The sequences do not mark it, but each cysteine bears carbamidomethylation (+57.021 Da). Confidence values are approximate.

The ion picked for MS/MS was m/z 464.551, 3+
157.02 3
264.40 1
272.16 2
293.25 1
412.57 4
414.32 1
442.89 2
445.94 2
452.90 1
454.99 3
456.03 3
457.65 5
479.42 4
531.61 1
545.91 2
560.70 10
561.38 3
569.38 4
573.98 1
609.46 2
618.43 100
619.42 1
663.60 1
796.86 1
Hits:
  GVDYCVIGHSER - 99%
PTMs: only the fixed ones | Calculated monoisotopic mass: 1390.6299 Da | Share of listed intensity explained: 75% | Bonds covered: 3 of 11 | Protein match: Triosephosphate isomerase (tpiA, P27876) | Residues: 87-98 | Species: Bacillus subtilis | Observed mass: 1390.631 Da | Cleavage: one end was not made by the enzyme
Interpreted peaks: 412.57 = y10 3+ | 479.42 = y8 2+ | 560.70 = y9 2+ | 618.43 = y10 2+

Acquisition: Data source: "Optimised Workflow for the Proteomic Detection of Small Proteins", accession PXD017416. Sample source (organism): Bacillus subtilis subsp. subtilis str. 168. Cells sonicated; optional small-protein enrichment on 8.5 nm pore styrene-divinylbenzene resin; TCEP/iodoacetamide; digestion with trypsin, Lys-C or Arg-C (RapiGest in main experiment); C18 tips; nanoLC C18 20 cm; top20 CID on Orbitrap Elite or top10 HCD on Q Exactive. Recorded for this sample: strain: 168 trp+; material: cells (intracellular proteins); extract: Arg-C digest; method: LTQ Orbitrap Elite, CID. The proteins had been digested by trypsin. Fragment ions were generated by CID. Expect fragment mass errors of up to 0.5 m/z.